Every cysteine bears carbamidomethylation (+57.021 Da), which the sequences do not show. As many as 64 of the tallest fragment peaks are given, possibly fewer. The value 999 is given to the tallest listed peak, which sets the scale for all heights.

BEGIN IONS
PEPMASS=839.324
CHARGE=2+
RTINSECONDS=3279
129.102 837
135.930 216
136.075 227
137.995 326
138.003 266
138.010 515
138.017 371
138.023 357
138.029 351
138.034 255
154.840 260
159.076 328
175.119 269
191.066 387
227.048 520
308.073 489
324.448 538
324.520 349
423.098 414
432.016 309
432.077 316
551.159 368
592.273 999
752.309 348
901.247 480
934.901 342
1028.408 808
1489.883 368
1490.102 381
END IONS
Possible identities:
* CM(ox)DQVFECPSTCK, probability 99%
Cleavages seen: 6 of 12; Residues whose order the peaks leave open: C1-M2, F6-E7, P9-K13
Fragment assignments:
592.27	y5
752.31	y6
1028.41	y8
308.07	b2
423.10	b3
551.16	b4
129.10	y1-H2O

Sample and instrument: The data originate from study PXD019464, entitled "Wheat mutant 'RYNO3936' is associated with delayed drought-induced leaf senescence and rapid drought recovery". Sample source (organism): Triticum aestivum. Sample details: material: leaf. Digest: trypsin. The instrument used was Orbitrap Fusion.